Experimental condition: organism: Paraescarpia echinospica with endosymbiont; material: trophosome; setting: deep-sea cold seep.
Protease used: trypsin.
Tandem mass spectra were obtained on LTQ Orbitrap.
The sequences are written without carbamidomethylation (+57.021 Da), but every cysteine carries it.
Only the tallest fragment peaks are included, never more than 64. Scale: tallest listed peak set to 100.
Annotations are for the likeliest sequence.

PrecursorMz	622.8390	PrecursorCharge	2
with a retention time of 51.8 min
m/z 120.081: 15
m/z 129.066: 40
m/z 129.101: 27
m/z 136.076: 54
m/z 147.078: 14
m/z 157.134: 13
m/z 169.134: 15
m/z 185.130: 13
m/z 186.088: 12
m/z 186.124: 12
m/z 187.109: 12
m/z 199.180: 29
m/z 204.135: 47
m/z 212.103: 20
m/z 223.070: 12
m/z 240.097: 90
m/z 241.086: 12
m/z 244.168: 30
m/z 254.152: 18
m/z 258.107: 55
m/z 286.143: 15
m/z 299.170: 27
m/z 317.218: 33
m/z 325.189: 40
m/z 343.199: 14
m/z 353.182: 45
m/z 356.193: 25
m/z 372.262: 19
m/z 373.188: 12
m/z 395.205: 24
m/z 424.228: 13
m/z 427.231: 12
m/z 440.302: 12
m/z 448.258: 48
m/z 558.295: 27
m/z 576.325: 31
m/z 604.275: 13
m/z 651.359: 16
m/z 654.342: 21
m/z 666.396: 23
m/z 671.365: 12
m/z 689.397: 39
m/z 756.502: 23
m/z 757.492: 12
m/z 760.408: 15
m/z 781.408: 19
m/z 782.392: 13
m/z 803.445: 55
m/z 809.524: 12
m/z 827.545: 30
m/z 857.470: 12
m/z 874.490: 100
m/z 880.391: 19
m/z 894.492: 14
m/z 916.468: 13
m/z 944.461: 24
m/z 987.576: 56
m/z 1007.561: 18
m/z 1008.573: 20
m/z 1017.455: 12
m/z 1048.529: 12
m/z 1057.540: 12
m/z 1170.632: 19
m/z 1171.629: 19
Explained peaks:
204.135: y2 +GK
317.218: y3 +L
448.258: y4 +M
576.325: y5 +Q
689.397: y6 +L
803.445: y7 +N
874.490: y8 +A
987.576: y9 +I
258.107: b2 +EQ
129.101: y1-H2O
186.124: y2-H2O
187.109: y2-NH3
857.470: y8-NH3
240.097: b2-H2O
241.086: b2-NH3
353.182: b3-H2O
651.359: b6-H2O
343.199: a3
157.134: int IA-CO
185.130: int IA
186.088: int AN
299.170: int IAN
356.193: int NLQ
373.188: int LQM
427.231: int QIAN
Leading candidate: EQIANLQMLGK [near certain, 99%]
Formula: C53H93N15O17S
Theoretical neutral mass: 1243.6595 Da
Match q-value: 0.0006
Order taken from the database: E1-Q2, G10-K11